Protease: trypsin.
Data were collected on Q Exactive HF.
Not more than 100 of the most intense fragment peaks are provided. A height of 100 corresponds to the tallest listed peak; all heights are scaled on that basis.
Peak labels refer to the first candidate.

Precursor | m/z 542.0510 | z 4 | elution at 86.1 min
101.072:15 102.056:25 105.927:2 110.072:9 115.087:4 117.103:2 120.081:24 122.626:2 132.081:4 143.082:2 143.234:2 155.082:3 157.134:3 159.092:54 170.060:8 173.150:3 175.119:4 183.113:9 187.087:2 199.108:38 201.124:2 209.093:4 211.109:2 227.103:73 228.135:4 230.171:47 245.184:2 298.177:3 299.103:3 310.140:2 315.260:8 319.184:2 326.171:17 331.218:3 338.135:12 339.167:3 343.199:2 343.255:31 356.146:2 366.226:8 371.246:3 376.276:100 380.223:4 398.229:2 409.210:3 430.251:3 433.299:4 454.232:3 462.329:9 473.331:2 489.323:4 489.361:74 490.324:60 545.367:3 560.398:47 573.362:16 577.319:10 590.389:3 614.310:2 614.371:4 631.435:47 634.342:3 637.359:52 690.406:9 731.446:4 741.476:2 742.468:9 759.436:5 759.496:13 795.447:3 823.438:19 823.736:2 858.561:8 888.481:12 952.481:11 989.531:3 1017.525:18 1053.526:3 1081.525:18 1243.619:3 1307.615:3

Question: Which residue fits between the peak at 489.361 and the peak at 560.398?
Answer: The two peaks differ by 71.037; this matches alanine (A), residue mass 71.037.

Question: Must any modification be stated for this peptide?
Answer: Yes, the peptide bears a TMT 6/10/11-plex tag on the N-terminus, oxidation on M3 and a TMT 6/10/11-plex tag on K14.

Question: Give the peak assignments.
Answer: {"376.276": "y1 +K(+229.16)", "489.361": "y2 +L", "245.184": "y2^2", "560.398": "y3 +A", "631.435": "y4 +A", "759.496": "y5 +Q", "858.561": "y6 +V", "343.255": "b1 +(+229.16)-L", "490.324": "b2 +F", "637.359": "b3 +M(+15.99)", "823.438": "b4 +W", "952.481": "b5 +E", "1081.525": "b6 +E", "1307.615": "b8 +PE", "742.468": "y5-NH3", "573.362": "b3-CH4SO", "759.436": "b4-CH4SO", "888.481": "b5-CH4SO", "1017.525": "b6-CH4SO", "1243.619": "b8-CH4SO", "315.260": "a1", "462.329": "a2", "795.447": "a4", "1053.526": "a6", "115.087": "internal AA-CO", "143.082": "internal AA", "199.108": "internal EP-CO", "209.093": "internal EP-H2O", "227.103": "internal EP", "228.135": "internal VQ", "326.171": "internal PEV", "338.135": "internal EEP-H2O", "356.146": "internal EEP", "454.232": "internal PEVQ", "101.072": "imm Q", "102.056": "imm E", "120.081": "imm F", "159.092": "imm W", "230.171": "cleaved tag"}

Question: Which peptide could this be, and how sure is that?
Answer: (+229.16)-LFM(+15.99)WEEPEVQAALK(+229.16)
How sure: 99%

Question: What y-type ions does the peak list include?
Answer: y1, y2, y3, y4, y5 and y6.

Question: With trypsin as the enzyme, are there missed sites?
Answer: Zero.